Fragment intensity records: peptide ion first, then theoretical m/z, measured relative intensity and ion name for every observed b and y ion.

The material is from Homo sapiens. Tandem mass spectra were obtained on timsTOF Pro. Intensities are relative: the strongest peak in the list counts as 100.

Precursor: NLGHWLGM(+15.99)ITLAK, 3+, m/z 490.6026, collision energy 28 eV
432.28	42	y(4)
463.22	92	b(8)²⁺
545.37	95	y(5)
608.29	65	b(5)
662.35	89	b(12)²⁺
692.40	63	y(6)
721.38	100	b(6)
749.42	37	y(7)
925.43	37	b(8)

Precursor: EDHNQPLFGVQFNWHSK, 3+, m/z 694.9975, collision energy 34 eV
234.14	32	y(2)
279.15	7	y(4)²⁺
361.15	100	b(6)²⁺
371.20	30	y(3)
382.14	30	b(3)
417.69	34	b(7)²⁺
491.22	32	b(8)²⁺
496.18	36	b(4)
519.74	33	b(9)²⁺
523.26	40	y(8)²⁺
551.78	64	y(9)²⁺
557.28	57	y(4)
624.24	99	b(5)
625.31	36	y(10)²⁺
671.33	32	y(5)
721.29	34	b(6)
818.39	40	y(6)
834.37	51	b(7)
919.96	54	y(15)²⁺
946.45	30	y(7)
981.44	7	b(8)
1038.46	44	b(9)
1045.52	29	y(8)
1102.54	18	y(9)
1137.53	17	b(10)
1249.61	38	y(10)
1459.75	8	y(12)

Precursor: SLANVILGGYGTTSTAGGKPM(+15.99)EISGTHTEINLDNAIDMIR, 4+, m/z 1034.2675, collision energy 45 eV
272.16	46	b(3)
386.20	69	b(4)
419.24	19	y(3)
485.27	83	b(5)
534.27	19	y(4)
598.36	100	b(6)
647.35	20	y(5)
711.44	23	b(7)
718.39	47	y(6)
768.46	50	b(8)
825.48	32	b(9)
827.91	8	y(14)²⁺
832.43	34	y(7)
947.46	41	y(8)
1060.55	52	y(9)
1174.59	67	y(10)
1193.57	19	y(21)²⁺
1257.62	31	y(22)²⁺
1286.13	10	y(23)²⁺
1287.67	32	y(11)
1314.64	82	y(24)²⁺
1334.70	19	b(14)
1350.16	53	y(25)²⁺
1444.20	20	y(27)²⁺

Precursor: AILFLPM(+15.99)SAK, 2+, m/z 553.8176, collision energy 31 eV
298.21	34	b(3)
305.18	34	y(3)
452.22	37	y(4)
549.27	100	y(5)
558.36	32	b(5)
655.42	45	b(6)
662.35	45	y(6)
802.45	22	b(7)
809.42	67	y(7)
922.51	8	y(8)

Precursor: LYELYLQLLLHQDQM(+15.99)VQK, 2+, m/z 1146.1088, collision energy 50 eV
277.15	33	b(2)
374.24	82	y(3)
406.20	100	b(3)
519.28	55	b(4)
521.28	32	y(4)
649.33	95	y(5)
682.34	63	b(5)
764.36	76	y(6)
1036.57	49	b(8)
1149.66	86	b(9)
1368.73	16	y(11)
1609.87	36	y(13)

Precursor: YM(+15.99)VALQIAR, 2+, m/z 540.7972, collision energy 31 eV
246.16	20	y(2)
311.11	30	b(2)
410.17	26	b(3)
481.21	13	b(4)
487.30	20	y(4)
594.30	17	b(5)
600.38	36	y(5)
671.42	71	y(6)
722.35	19	b(6)
770.49	100	y(7)
917.52	33	y(8)

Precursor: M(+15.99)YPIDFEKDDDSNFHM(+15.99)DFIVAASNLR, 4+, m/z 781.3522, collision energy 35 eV
311.11	59	b(2)
402.25	51	y(3)
408.16	79	b(3)
489.28	69	y(4)
521.24	24	b(4)
560.32	66	y(5)
631.35	69	y(6)
636.27	70	b(5)
695.35	26	y(12)²⁺
730.42	95	y(7)
768.89	64	y(13)²⁺
783.34	76	b(6)
825.91	55	y(14)²⁺
843.50	26	y(8)
912.38	56	b(7)
1041.96	74	y(18)²⁺
1066.91	58	b(17)²⁺
1105.60	34	y(10)
1140.45	100	b(18)²⁺
1170.53	65	y(20)²⁺
1196.99	43	b(19)²⁺
1246.52	73	b(20)²⁺
1252.64	10	y(11)

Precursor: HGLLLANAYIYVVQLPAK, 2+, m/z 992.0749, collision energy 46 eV
308.17	58	b(3)
315.20	100	y(3)
421.26	65	b(4)
428.29	56	y(4)
534.34	78	b(5)
556.35	47	y(5)
605.38	51	b(6)
655.41	75	y(6)
719.42	36	b(7)
754.48	32	y(7)
790.46	25	b(8)
917.55	28	y(8)
953.52	16	b(9)
1030.63	28	y(9)
1066.60	23	b(10)
1193.69	32	y(10)
1229.67	38	b(11)
1264.73	15	y(11)
1328.74	6	b(12)
1378.77	7	y(12)
1427.80	29	b(13)
1449.81	28	y(13)
1668.95	15	b(15)

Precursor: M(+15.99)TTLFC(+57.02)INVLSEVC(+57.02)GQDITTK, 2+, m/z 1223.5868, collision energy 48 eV
248.16	100	y(2)
249.09	33	b(2)
349.21	86	y(3)
462.29	58	y(4)
463.22	62	b(4)
577.32	52	y(5)
610.29	45	b(5)
705.38	97	y(6)
762.40	67	y(7)
770.32	79	b(6)
883.41	92	b(7)
922.43	67	y(8)
1021.50	64	y(9)
1096.52	92	b(9)
1150.54	65	y(10)
1209.60	35	b(10)
1237.57	67	y(11)
1350.66	68	y(12)
1449.73	18	y(13)
1563.77	15	y(14)
1676.85	50	y(15)

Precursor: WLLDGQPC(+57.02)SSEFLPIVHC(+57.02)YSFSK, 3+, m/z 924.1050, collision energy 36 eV
234.14	16	y(2)
300.17	16	b(2)
413.25	29	b(3)
464.70	45	y(7)²⁺
468.25	20	y(4)
514.24	44	y(8)²⁺
528.28	27	b(4)
585.30	5	b(5)
619.31	68	y(10)²⁺
631.31	18	y(5)
675.85	24	y(11)²⁺
713.36	60	b(6)
791.34	19	y(6)
810.41	6	b(7)
900.93	29	y(15)²⁺
928.40	15	y(7)
970.45	8	b(8)
1027.47	7	y(8)
1029.48	100	y(17)²⁺
1122.02	42	y(19)²⁺
1140.55	13	y(9)
1179.53	18	y(20)²⁺
1195.55	19	b(20)²⁺
1236.07	36	y(21)²⁺
1237.60	27	y(10)
1273.55	27	b(11)
1420.62	28	b(12)

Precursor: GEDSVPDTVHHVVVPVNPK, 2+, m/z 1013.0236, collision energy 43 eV
244.17	44	y(2)
302.10	23	b(3)
358.21	69	y(3)
488.20	54	b(5)
554.33	100	y(5)
653.40	45	y(6)
700.28	23	b(7)
752.47	47	y(7)
851.53	31	y(8)
900.39	28	b(9)
988.59	38	y(9)
1037.45	22	b(10)
1125.65	45	y(10)
1174.51	33	b(11)

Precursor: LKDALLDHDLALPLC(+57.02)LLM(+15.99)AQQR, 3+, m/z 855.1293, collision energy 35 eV
242.19	13	b(2)
303.18	30	y(2)
357.21	11	b(3)
381.70	23	y(6)²⁺
428.25	36	b(4)
431.24	21	y(3)
438.24	12	y(7)²⁺
502.27	19	y(4)
511.27	12	b(9)²⁺
518.26	27	y(8)²⁺
541.33	18	b(5)
567.81	21	b(10)²⁺
603.33	52	b(11)²⁺
623.33	100	y(10)²⁺
649.31	47	y(5)
654.42	20	b(6)
659.87	69	b(12)²⁺
679.87	44	y(11)²⁺
708.40	23	b(13)²⁺
762.39	31	y(6)
764.94	21	b(14)²⁺
769.45	6	b(7)
844.96	19	b(15)²⁺
875.48	30	y(7)
897.97	27	y(15)²⁺
901.50	20	b(16)²⁺
906.50	17	b(8)
955.48	12	y(16)²⁺
958.04	28	b(17)²⁺
1021.53	8	b(9)
1031.56	18	b(18)²⁺
1035.51	18	y(8)
1067.08	7	b(19)²⁺
1068.57	12	y(18)²⁺
1131.11	10	b(20)²⁺
1134.62	18	b(10)
1148.59	14	y(9)
1161.60	16	y(20)²⁺
1195.13	21	b(21)²⁺
1205.65	18	b(11)
1245.64	14	y(10)
1318.74	26	b(12)
1358.73	13	y(11)
1528.87	20	b(14)

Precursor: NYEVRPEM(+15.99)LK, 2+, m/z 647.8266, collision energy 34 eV
278.11	100	b(2)
407.16	42	b(3)
506.22	11	b(4)
633.33	29	y(5)
662.33	12	b(5)
759.38	97	b(6)
789.43	43	y(6)
888.42	26	b(7)
888.50	14	y(7)
1017.54	56	y(8)
1035.46	52	b(8)
1148.54	67	b(9)

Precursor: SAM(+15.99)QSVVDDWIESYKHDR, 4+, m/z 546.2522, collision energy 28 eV
290.15	22	y(2)
306.11	18	b(3)
403.20	37	y(6)²⁺
427.20	38	y(3)
434.17	27	b(4)
467.72	60	y(7)²⁺
521.20	38	b(5)
524.26	71	y(8)²⁺
555.30	36	y(4)
617.30	49	y(9)²⁺
620.27	16	b(6)
674.82	35	y(10)²⁺
718.36	50	y(5)
719.34	4	b(7)
732.33	100	y(11)²⁺
781.87	60	y(12)²⁺
805.40	40	y(6)
831.40	14	y(13)²⁺
934.44	76	y(7)
949.39	33	b(9)
1047.52	31	y(8)
1135.47	17	b(10)